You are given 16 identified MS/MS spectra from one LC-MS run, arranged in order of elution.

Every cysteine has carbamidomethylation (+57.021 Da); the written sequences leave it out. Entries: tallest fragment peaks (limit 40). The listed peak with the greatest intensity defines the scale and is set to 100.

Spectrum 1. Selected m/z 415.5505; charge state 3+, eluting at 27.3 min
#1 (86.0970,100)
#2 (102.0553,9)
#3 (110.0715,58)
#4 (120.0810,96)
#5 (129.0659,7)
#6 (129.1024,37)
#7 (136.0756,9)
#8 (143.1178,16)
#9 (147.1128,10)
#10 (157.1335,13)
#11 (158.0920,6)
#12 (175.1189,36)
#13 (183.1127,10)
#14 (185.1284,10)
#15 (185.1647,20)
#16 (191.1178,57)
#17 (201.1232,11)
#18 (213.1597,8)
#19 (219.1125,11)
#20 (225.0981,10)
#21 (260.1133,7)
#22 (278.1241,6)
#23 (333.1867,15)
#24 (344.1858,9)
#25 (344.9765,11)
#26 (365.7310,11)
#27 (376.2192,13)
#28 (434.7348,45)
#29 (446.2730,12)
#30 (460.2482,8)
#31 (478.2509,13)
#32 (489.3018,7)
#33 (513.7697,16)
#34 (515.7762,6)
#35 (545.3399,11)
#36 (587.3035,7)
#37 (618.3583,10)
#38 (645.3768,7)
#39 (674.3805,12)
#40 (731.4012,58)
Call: AFASHGEVLSAR
Confidence in the match: 0.99
Calculated mass: 1243.6309 Da | Matched intensity: 76%
Labelled peaks: Imm-L/I at 86.0970 | Imm-E at 102.0553 | Imm-H at 110.0715 | Imm-F at 120.0810 | y1-NH3 at 158.0920 | y1 at 175.1189 | int. LS-H2O at 183.1127 | int. VL-CO at 185.1647 | a2 at 191.1178 | int. LS at 201.1232 | int. VL at 213.1597 | b2 at 219.1125 | int. SH at 225.0981 | y3 at 333.1867 | y8++ at 434.7348 | y4 at 446.2730 | y9++ at 478.2509 | y10++ at 513.7697 | y5 at 545.3399 | y11++ at 587.3035 | y6 at 674.3805 | y7 at 731.4012

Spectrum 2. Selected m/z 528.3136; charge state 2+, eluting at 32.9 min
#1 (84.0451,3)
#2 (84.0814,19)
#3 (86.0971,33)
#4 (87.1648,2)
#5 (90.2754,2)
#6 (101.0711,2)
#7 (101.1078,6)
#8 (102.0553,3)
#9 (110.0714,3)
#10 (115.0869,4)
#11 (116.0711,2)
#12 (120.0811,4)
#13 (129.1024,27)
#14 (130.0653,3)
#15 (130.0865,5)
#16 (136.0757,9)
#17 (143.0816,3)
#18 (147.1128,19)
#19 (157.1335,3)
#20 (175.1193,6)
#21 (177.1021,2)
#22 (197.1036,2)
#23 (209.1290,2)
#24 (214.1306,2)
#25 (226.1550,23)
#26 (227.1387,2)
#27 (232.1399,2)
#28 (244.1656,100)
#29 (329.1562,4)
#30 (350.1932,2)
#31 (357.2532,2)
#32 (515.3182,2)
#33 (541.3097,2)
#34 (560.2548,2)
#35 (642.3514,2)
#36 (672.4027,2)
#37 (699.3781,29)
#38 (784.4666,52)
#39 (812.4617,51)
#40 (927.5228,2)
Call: GRDLVTGLPK
Confidence in the match: 0.99
Calculated mass: 1054.6135 Da | Matched intensity: 86%
Labelled peaks: Imm-K-NH3 at 84.0814 | Imm-L/I at 86.0971 | Imm-K at 101.1078 | y1-H2O at 129.1024 | y1-NH3 at 130.0865 | y1 at 147.1128 | b2-NH3 at 197.1036 | b2 at 214.1306 | y2-H2O at 226.1550 | y2-NH3 at 227.1387 | y2 at 244.1656 | b3 at 329.1562 | b7++ at 350.1932 | y3 at 357.2532 | y5 at 515.3182 | b5 at 541.3097 | b6 at 642.3514 | b7 at 699.3781 | a8 at 784.4666 | b8 at 812.4617

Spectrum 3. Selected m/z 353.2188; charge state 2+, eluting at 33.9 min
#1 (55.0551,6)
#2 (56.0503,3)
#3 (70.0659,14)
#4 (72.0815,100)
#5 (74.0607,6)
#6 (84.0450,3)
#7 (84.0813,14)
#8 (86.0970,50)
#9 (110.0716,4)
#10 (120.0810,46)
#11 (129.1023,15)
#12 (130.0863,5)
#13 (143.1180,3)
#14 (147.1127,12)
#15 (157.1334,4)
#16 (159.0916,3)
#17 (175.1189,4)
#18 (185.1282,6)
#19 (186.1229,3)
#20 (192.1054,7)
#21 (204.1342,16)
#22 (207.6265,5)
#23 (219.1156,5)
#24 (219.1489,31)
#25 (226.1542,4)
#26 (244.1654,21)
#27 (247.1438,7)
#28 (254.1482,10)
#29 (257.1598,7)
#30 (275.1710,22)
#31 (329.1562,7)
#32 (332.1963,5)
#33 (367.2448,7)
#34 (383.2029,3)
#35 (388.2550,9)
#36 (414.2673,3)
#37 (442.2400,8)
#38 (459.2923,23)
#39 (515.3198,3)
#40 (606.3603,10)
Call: VFALAGK
Confidence in the match: 0.99
Calculated mass: 704.4221 Da | Matched intensity: 75%
Labelled peaks: Imm-V at 72.0815 | Imm-K-NH3 at 84.0813 | Imm-L/I at 86.0970 | Imm-F at 120.0810 | y1-H2O at 129.1023 | y1-NH3 at 130.0863 | y1 at 147.1127 | int. AL-CO at 157.1334 | int. AL at 185.1282 | y2-H2O at 186.1229 | y2 at 204.1342 | a2 at 219.1489 | b2 at 247.1438 | y3-H2O at 257.1598 | y3 at 275.1710 | int. FAL at 332.1963 | y4 at 388.2550 | y5 at 459.2923 | y6 at 606.3603

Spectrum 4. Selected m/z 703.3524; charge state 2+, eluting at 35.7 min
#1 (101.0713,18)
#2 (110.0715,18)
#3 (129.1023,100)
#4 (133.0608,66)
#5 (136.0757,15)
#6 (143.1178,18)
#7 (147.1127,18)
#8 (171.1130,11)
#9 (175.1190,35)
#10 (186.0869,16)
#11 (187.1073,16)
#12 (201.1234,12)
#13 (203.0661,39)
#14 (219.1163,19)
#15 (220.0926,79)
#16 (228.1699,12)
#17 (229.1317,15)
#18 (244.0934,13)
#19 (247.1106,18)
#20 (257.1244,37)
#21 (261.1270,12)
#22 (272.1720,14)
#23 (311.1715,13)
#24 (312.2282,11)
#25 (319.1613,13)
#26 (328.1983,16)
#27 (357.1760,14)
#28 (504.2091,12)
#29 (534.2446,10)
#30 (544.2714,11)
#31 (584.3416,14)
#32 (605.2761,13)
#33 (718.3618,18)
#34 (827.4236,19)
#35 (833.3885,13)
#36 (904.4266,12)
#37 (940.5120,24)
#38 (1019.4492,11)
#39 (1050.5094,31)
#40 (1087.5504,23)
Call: AGGAVPTAYDQIDK
Confidence in the match: 0.90
Calculated mass: 1404.6885 Da | Matched intensity: 28%
Labelled peaks: a2 at 101.0713 | y1-H2O at 129.1023 | Imm-Y at 136.0757 | y1 at 147.1127 | b3 at 186.0869 | a4 at 229.1317 | b4 at 257.1244 | y9 at 1050.5094

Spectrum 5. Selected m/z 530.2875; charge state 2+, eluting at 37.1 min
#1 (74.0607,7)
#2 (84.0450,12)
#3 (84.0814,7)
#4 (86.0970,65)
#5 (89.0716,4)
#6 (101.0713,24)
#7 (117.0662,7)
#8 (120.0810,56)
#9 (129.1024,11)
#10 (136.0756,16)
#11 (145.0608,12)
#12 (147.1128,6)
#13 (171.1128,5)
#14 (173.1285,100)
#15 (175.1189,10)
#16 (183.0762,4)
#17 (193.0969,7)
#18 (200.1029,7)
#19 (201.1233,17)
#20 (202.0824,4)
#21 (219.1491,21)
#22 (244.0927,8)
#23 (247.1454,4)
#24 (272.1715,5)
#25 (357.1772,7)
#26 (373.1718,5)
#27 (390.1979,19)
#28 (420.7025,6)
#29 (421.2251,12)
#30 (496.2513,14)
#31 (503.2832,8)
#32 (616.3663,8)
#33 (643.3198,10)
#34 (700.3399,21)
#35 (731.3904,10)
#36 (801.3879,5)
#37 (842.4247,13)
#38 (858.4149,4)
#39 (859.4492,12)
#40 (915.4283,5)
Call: TVQDLINEK
Confidence in the match: 0.99
Calculated mass: 1058.5608 Da | Matched intensity: 61%
Labelled peaks: a1 at 74.0607 | Imm-E-H2O at 84.0450 | Imm-K-NH3 at 84.0814 | Imm-L/I at 86.0970 | Imm-Q at 101.0713 | y1-H2O at 129.1024 | y1 at 147.1128 | a2 at 173.1285 | b2 at 201.1233 | int. QD at 244.0927 | int. QDL at 357.1772 | y3-NH3 at 373.1718 | y3 at 390.1979 | y7-H2O++ at 421.2251 | y4 at 503.2832 | y5 at 616.3663 | y6 at 731.3904 | y7-NH3 at 842.4247 | y7 at 859.4492

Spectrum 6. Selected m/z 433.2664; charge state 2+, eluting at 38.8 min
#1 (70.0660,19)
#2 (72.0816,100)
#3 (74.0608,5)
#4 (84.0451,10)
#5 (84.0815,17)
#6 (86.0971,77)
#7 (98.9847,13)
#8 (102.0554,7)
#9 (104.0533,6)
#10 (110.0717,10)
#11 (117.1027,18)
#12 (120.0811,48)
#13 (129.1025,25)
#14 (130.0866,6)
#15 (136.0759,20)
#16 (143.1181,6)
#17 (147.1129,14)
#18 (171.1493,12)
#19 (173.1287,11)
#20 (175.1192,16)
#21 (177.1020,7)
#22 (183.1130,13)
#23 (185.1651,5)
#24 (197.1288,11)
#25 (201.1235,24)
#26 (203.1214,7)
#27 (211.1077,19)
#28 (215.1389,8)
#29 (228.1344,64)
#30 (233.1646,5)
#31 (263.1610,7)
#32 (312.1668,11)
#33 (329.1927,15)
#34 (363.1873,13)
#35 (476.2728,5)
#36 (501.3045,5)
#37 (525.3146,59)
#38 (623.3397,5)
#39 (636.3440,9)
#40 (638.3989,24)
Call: VQLPVPGR
Confidence in the match: 0.99
Calculated mass: 864.5181 Da | Matched intensity: 57%
Labelled peaks: Imm-P at 70.0660 | Imm-V at 72.0816 | Imm-Q-NH3 at 84.0451 | Imm-L/I at 86.0971 | y1 at 175.1192 | int. PV at 197.1288 | b2-NH3 at 211.1077 | b2 at 228.1344 | y5++ at 263.1610 | y3-NH3 at 312.1668 | y3 at 329.1927 | y5 at 525.3146 | y6 at 638.3989

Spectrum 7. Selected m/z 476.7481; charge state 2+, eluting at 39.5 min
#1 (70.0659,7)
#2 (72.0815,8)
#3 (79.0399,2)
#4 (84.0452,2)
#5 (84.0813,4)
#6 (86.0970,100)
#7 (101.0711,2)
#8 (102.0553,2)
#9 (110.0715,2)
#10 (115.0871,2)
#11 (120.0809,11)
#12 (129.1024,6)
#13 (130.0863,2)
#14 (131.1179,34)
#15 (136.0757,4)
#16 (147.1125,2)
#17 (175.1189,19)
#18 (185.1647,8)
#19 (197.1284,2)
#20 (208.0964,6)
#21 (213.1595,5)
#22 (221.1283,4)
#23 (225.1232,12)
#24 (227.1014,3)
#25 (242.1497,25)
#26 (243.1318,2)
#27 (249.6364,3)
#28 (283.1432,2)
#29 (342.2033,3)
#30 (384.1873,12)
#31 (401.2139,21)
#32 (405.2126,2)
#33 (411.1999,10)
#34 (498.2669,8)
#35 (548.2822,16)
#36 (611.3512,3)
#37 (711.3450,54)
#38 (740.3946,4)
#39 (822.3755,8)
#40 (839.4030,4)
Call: LQYFPER
Confidence in the match: 0.99
Calculated mass: 951.4814 Da | Matched intensity: 74%
Labelled peaks: Imm-P at 70.0659 | Imm-E-H2O at 84.0452 | Imm-L/I at 86.0970 | Imm-Q at 101.0711 | Imm-E at 102.0553 | Imm-F at 120.0809 | Imm-Y at 136.0757 | y1 at 175.1189 | b2-NH3 at 225.1232 | int. PE at 227.1014 | b2 at 242.1497 | y3-NH3 at 384.1873 | y3 at 401.2139 | b3 at 405.2126 | y6-H2O++ at 411.1999 | y4 at 548.2822 | y5 at 711.3450 | y6-NH3 at 822.3755 | y6 at 839.4030

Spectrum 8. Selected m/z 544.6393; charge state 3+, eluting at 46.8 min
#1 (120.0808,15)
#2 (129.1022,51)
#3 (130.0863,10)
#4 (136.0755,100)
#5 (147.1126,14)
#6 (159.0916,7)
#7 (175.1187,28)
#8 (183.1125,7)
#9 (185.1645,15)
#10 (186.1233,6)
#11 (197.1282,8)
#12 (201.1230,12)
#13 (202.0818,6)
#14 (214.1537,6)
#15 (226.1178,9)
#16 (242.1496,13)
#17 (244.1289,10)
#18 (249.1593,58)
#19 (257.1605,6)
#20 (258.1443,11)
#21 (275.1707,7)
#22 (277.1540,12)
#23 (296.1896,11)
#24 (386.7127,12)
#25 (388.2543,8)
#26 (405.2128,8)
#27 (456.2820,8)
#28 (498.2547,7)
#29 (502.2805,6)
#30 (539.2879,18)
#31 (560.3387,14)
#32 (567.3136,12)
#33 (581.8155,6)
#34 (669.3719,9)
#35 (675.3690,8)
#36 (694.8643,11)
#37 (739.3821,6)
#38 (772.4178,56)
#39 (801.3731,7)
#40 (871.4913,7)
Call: YLQLDKVPDTALQK
Confidence in the match: 0.99
Calculated mass: 1630.8930 Da | Matched intensity: 71% | Taxon: Moorella thermoacetica
Labelled peaks: y1-H2O at 129.1022 | y1-NH3 at 130.0863 | Imm-Y at 136.0755 | y1 at 147.1126 | int. VP at 197.1282 | int. LQ-CO at 214.1537 | int. LQ at 242.1496 | int. DK at 244.1289 | a2 at 249.1593 | y2-H2O at 257.1605 | y2-NH3 at 258.1443 | y2 at 275.1707 | b2 at 277.1540 | y7++ at 386.7127 | y3 at 388.2543 | b3 at 405.2128 | int. LDKV at 456.2820 | int. PDTAL at 498.2547 | y5 at 560.3387 | y12-H2O++ at 669.3719 | y6 at 675.3690 | y7 at 772.4178 | y8 at 871.4913

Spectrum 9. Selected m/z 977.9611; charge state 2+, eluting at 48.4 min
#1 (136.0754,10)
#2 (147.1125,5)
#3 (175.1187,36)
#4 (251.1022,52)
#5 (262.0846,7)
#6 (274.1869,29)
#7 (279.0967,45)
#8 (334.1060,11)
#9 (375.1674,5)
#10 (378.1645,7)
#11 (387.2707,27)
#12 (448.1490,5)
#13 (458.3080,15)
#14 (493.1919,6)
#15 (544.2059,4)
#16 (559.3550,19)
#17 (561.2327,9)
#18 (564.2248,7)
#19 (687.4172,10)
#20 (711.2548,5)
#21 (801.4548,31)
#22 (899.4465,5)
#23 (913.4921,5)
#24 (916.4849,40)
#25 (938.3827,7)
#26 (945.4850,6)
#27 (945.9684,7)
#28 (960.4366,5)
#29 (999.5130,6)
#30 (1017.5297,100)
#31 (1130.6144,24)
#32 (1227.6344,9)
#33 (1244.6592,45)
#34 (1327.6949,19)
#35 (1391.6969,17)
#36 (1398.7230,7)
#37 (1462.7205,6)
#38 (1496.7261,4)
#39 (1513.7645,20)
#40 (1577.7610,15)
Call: DYVDAM[Oxidation]NLTDNQTAIVR
Confidence in the match: 0.99
Calculated mass: 1953.9102 Da | Matched intensity: 93%
Labelled peaks: Imm-Y at 136.0754 | y1 at 175.1187 | a2 at 251.1022 | int. M[Oxidation]N at 262.0846 | y2 at 274.1869 | b2 at 279.0967 | int. DAM[Oxidation] at 334.1060 | int. M[Oxidation]NL at 375.1674 | b3 at 378.1645 | y3 at 387.2707 | int. DAM[Oxidation]N at 448.1490 | y4 at 458.3080 | b4 at 493.1919 | y5 at 559.3550 | b5 at 564.2248 | y6 at 687.4172 | y7 at 801.4548 | y8-NH3 at 899.4465 | y8 at 916.4849 | b8 at 938.3827 | y9-H2O at 999.5130 | y9 at 1017.5297 | y10 at 1130.6144 | y11-NH3 at 1227.6344 | y11 at 1244.6592 | y12-CH4SO at 1327.6949 | y12 at 1391.6969 | y13-CH4SO at 1398.7230 | y13 at 1462.7205 | y14-CH4SO at 1513.7645 | y14 at 1577.7610

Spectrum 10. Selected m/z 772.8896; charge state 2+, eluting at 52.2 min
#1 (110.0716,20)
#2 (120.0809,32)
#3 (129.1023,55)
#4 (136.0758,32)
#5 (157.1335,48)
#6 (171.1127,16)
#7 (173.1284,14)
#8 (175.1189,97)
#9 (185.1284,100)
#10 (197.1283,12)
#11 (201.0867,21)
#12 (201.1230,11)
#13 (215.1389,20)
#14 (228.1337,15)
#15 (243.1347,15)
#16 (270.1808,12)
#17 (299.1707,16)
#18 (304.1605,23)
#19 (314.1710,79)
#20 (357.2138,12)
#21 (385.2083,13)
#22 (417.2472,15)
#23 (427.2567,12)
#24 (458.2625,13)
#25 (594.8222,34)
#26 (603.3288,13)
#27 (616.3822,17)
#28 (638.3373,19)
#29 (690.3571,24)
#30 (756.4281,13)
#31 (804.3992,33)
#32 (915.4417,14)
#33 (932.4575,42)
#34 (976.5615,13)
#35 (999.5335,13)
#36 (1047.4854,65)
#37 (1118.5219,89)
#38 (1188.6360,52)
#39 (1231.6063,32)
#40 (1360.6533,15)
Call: LAELADQNSWIER
Confidence in the match: 0.99
Calculated mass: 1543.7631 Da | Matched intensity: 64% | Taxon: Moorella thermoacetica
Labelled peaks: a2 at 157.1335 | y1 at 175.1189 | b2 at 185.1284 | int. AE at 201.0867 | int. EL-CO at 215.1389 | int. EL at 243.1347 | y2 at 304.1605 | b3 at 314.1710 | int. AELA at 385.2083 | y3 at 417.2472 | b4 at 427.2567 | y4 at 603.3288 | y5 at 690.3571 | y6 at 804.3992 | y7 at 932.4575 | y8 at 1047.4854 | y9 at 1118.5219 | y10 at 1231.6063 | y11 at 1360.6533

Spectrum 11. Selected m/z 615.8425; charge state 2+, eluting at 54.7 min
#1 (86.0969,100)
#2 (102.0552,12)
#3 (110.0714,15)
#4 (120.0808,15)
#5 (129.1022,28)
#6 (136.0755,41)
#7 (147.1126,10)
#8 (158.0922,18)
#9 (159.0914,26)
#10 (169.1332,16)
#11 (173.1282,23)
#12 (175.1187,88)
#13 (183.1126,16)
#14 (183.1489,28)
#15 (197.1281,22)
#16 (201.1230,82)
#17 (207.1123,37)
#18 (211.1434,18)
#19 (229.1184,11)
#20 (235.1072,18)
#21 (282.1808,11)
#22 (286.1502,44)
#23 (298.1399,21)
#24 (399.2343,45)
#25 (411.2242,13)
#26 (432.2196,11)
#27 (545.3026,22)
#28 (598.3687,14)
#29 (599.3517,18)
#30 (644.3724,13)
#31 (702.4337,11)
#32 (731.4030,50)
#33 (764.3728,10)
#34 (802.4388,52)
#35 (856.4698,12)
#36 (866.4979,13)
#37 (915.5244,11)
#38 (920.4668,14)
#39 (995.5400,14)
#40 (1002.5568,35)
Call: EVSLASVIQER
Confidence in the match: 0.90
Calculated mass: 1229.6616 Da | Matched intensity: 55%
Labelled peaks: Imm-L/I at 86.0969 | a1 at 102.0552 | y1-NH3 at 158.0922 | y1 at 175.1187 | a2 at 201.1230 | b2 at 229.1184 | y2-H2O at 286.1502 | b3-H2O at 298.1399 | b4-H2O at 411.2242 | y3 at 432.2196 | y4 at 545.3026 | y5 at 644.3724 | y6 at 731.4030 | y7 at 802.4388 | y8 at 915.5244 | y9 at 1002.5568

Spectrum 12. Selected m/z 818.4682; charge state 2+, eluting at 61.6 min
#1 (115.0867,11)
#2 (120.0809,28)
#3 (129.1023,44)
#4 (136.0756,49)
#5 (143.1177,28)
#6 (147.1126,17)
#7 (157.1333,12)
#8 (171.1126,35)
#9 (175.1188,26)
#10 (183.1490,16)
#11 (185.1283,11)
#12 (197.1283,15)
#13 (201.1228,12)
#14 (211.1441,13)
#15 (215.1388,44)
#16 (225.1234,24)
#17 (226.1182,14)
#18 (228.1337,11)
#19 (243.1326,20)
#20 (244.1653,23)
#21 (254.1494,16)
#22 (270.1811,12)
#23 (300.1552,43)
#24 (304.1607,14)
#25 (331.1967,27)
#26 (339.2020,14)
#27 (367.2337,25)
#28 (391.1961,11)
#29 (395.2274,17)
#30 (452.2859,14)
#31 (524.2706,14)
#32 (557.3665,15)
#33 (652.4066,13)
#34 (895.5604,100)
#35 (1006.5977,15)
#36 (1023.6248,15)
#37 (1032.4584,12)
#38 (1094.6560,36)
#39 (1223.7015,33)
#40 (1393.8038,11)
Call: ELGLEAQPQILLSPK
Confidence in the match: 0.99
Calculated mass: 1634.9243 Da | Matched intensity: 69%
Labelled peaks: y1-H2O at 129.1023 | int. LG-CO at 143.1177 | y1 at 147.1126 | int. LG at 171.1126 | int. LS at 201.1228 | a2 at 215.1388 | b2-H2O at 225.1234 | int. QP at 226.1182 | b2 at 243.1326 | y2 at 244.1653 | b3 at 300.1552 | y3 at 331.1967 | int. PQI at 339.2020 | b4-H2O at 395.2274 | int. PQIL at 452.2859 | b5-H2O at 524.2706 | y5 at 557.3665 | int. PQILLS at 652.4066 | y8 at 895.5604 | y9-NH3 at 1006.5977 | y9 at 1023.6248 | y10 at 1094.6560 | y11 at 1223.7015 | y13 at 1393.8038

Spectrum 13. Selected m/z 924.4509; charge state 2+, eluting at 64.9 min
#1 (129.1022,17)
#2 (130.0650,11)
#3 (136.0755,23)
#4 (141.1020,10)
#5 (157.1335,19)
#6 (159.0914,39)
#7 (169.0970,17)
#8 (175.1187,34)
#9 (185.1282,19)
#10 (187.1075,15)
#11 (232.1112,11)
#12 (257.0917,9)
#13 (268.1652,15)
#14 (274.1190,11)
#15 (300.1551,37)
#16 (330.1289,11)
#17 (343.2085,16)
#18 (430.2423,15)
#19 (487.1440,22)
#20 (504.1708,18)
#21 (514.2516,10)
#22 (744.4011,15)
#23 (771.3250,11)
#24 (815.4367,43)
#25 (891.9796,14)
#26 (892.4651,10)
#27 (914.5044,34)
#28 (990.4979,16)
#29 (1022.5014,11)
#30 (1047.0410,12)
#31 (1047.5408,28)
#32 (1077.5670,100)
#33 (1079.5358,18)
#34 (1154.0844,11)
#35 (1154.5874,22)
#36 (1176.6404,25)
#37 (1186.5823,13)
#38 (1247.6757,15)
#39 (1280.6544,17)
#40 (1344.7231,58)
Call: WSDDPAVYVANSLSPAR
Confidence in the match: 0.99
Calculated mass: 1846.8850 Da | Matched intensity: 59%
Labelled peaks: Imm-Y at 136.0755 | int. PA-CO at 141.1020 | Imm-W at 159.0914 | int. PA at 169.0970 | y1 at 175.1187 | int. PAV at 268.1652 | b2 at 274.1190 | y3 at 343.2085 | y4 at 430.2423 | b4 at 504.1708 | y7 at 744.4011 | b7 at 771.3250 | y8 at 815.4367 | y9 at 914.5044 | y10 at 1077.5670 | y11 at 1176.6404 | y12 at 1247.6757 | y13 at 1344.7231

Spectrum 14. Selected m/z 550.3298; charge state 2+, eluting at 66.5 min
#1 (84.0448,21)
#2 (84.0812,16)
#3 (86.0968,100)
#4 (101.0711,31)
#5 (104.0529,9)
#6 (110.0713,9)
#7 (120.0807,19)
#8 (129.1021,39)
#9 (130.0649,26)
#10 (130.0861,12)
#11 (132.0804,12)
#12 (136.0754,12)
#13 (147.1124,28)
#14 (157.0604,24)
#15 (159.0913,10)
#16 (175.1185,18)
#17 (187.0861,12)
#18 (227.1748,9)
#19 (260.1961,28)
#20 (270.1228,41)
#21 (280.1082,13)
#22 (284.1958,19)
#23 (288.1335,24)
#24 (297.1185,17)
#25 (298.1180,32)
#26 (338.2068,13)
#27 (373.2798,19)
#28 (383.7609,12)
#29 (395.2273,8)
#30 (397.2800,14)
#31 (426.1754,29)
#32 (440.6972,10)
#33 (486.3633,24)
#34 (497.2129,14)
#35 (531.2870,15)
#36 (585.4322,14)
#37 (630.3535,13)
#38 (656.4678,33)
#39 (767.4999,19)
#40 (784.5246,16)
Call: EWQAVLLLK
Confidence in the match: 0.99
Calculated mass: 1098.6437 Da | Matched intensity: 66%
Labelled peaks: Imm-E-H2O at 84.0448 | Imm-K-NH3 at 84.0812 | Imm-L/I at 86.0968 | Imm-Q at 101.0711 | y1-H2O at 129.1021 | y1-NH3 at 130.0861 | y1 at 147.1124 | Imm-W at 159.0913 | int. LL at 227.1748 | y2 at 260.1961 | int. AVL at 284.1958 | a2 at 288.1335 | b2-H2O at 298.1180 | y3 at 373.2798 | int. AVLL at 397.2800 | b3-H2O at 426.1754 | y4 at 486.3633 | b4-H2O at 497.2129 | y5 at 585.4322 | y6 at 656.4678 | y7-NH3 at 767.4999 | y7 at 784.5246

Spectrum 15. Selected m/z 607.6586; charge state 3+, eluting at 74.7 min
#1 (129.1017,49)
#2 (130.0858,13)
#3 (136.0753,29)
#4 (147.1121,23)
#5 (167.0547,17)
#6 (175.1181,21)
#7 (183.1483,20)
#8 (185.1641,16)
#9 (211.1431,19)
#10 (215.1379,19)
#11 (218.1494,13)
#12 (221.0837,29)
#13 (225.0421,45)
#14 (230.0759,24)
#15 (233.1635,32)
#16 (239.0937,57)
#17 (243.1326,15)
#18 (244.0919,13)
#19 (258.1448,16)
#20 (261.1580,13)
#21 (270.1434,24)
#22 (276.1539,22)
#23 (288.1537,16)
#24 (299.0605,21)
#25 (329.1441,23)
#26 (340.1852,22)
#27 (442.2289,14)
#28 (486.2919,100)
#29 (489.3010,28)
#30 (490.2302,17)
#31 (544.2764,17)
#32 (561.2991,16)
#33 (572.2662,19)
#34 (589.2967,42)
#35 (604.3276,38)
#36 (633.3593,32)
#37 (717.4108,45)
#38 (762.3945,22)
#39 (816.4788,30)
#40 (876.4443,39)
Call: SSIVDALSTMVIDGTLAK
Confidence in the match: 0.90
Alternatives: FLDNVIEINEFPLEK picked at isotope +1, 0.05
The evidence is split between these peptides.
Calculated mass: 1819.9601 Da | Matched intensity: 26%
Labelled peaks (best match): y1-H2O at 129.1017 | y1-NH3 at 130.0858 | y1 at 147.1121 | y2 at 218.1494 | b3-H2O at 270.1434 | b3 at 288.1537 | y5 at 489.3010 | y6 at 604.3276 | y7 at 717.4108 | y8 at 816.4788

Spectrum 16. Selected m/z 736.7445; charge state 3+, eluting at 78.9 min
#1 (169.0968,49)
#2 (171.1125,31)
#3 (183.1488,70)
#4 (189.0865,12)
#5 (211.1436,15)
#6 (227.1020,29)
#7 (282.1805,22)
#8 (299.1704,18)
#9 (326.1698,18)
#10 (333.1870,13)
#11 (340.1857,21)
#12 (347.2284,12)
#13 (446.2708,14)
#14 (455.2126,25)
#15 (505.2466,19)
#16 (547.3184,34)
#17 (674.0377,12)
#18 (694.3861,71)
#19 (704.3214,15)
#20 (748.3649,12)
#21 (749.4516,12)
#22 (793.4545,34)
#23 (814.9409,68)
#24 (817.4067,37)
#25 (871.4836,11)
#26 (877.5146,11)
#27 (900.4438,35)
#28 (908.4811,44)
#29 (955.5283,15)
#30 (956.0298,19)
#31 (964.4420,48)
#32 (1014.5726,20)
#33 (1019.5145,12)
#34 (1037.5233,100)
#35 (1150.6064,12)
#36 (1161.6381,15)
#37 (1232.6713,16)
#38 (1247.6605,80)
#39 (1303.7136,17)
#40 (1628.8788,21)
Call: GIQPALPEVAAFHQAFLASLK
Confidence in the match: 0.99
Calculated mass: 2207.2103 Da | Matched intensity: 30% | Taxon: Moorella thermoacetica
Labelled peaks: b2 at 171.1125 | int. PAL at 282.1805 | b3 at 299.1704 | int. PEV at 326.1698 | int. LPE at 340.1857 | y3 at 347.2284 | y7 at 749.4516 | y15++ at 814.9409 | y16++ at 871.4836 | y8 at 877.5146 | y18++ at 955.5283 | y18++ iso1 at 956.0298 | y9 at 1014.5726 | y10 at 1161.6381 | y11 at 1232.6713 | y12 at 1303.7136 | y15 at 1628.8788
Another precursor seems to contribute: DTDKPFLM[Oxidation]PIEDVFTITGR/3 at m/z 737.71, with y3 at 333.1870 | y4 at 446.2708 | y5 at 547.3184 | y6 at 694.3861 | b6 at 704.3214 | y7 at 793.4545 | b7 at 817.4067 | y8 at 908.4811 | b8 at 964.4420 | y9 at 1037.5233 | y10 at 1150.6064 | y11 at 1247.6605

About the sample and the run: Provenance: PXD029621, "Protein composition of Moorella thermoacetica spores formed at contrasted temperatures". The biological source of the sample is Moorella thermoacetica ATCC 39073. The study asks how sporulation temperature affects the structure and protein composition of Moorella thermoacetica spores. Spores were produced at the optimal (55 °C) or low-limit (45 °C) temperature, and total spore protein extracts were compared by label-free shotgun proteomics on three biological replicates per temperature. Experimental condition: strain: ATCC 39073; material: spores; treatment: sporulation at 55 °C; medium: meat liver agar; extract: total spore protein extract. Protein cleavage by trypsin. Data were collected with HCD fragmentation on Exactive Plus.